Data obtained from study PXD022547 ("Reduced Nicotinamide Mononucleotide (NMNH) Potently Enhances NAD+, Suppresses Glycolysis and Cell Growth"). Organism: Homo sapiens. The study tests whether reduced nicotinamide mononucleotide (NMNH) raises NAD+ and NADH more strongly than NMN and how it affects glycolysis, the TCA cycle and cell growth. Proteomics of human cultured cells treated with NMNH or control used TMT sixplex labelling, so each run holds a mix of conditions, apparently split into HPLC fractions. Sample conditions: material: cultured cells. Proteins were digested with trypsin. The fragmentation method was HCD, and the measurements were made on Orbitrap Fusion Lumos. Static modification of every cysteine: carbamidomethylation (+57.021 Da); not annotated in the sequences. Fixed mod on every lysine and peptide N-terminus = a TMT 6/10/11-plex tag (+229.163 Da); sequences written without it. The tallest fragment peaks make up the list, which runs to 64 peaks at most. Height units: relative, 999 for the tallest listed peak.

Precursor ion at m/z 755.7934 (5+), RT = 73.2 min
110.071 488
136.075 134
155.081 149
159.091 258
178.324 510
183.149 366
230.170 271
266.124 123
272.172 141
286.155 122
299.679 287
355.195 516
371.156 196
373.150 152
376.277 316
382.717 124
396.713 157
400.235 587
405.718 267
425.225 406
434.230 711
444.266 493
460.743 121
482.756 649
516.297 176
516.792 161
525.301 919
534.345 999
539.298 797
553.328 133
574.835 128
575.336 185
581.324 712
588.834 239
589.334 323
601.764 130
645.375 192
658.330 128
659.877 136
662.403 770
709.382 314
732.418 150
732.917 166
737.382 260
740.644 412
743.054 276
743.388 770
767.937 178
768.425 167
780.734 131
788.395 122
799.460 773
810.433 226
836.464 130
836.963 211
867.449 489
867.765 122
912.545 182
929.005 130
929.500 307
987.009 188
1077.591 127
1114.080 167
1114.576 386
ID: VDHQTGPIVWGEPGTN[Deamidated]GQHAFYQLIHQGTK (high)
Elemental formula: C165[13C]8H258N44[15N]2O49 | Mass error: -0.4 ppm | Cleavages seen: 18 of 29 | Source protein: Glucose-6-phosphate isomerase (GPI, P06744) | Location: 371-400 | Order not fixed by the main ion series: V1-D2, W10-E12, P13-N16, G17-Q18, F21-L24, G28-T29
Peak labels: 376.277: y1 | 534.345: y3 | 662.403: y4 | 799.460: y5 | 400.235: y5 2+ | 912.545: y6 | 732.418: y10 2+ | 767.937: y11 2+ | 836.464: y12 2+ | 929.005: y14 2+ | 1114.080: y18 2+ | 743.054: y18 3+ | 444.266: b2 | 581.324: b3 | 709.382: b4 | 355.195: b4 2+ | 810.433: b5 | 405.718: b5 2+ | 867.449: b6 | 434.230: b6 2+ | 482.756: b7 2+ | 1077.591: b8 | 539.298: b8 2+ | 588.834: b9 2+ | 645.375: y4-NH3 | 396.713: b5-H2O 2+ | 425.225: b6-H2O 2+ | 553.328: a3 | 155.081: int(GP) | 266.124: int(HQ) | 286.155: int(VW) | 371.156: int(PGTN[Deamidated]) | 373.150: int(WGE) | 110.071: H immonium | 136.075: Y immonium | 159.091: W immonium | 230.170: cleaved tag | 589.334: b9 2+ M+1 | 732.917: y10 2+ M+1 | 836.963: y12 2+ M+1 | 1114.576: y18 2+ M+1